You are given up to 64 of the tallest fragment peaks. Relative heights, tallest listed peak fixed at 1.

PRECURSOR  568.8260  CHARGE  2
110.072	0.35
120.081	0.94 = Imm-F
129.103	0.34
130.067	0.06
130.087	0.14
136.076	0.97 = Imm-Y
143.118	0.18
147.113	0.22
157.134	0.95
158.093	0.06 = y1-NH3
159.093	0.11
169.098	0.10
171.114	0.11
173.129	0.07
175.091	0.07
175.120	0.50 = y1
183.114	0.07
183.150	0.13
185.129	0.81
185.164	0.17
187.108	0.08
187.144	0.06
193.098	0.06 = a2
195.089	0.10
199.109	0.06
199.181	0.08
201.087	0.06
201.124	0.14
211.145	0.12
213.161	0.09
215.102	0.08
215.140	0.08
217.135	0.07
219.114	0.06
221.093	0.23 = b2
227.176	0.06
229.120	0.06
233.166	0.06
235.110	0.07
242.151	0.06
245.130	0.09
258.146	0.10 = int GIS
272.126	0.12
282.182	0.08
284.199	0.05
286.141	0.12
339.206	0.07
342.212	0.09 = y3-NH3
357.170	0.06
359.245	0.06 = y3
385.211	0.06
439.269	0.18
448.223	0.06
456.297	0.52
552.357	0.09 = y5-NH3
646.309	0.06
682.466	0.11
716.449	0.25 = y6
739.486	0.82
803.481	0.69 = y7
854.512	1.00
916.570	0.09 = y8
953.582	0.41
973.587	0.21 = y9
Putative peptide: YGISFPILAR
Conf.: fairly high, 95%
Chemical formula: C55H85N13O13
Calculated monoisotopic mass: 1135.6390 Da
Matched intensity: 32%
Backbone bonds with an ion: 6 of 9
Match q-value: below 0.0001
Order not fixed by the main ion series: F5-I7, L8-A9

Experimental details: The enzyme used for digestion was trypsin. These are HCD spectra.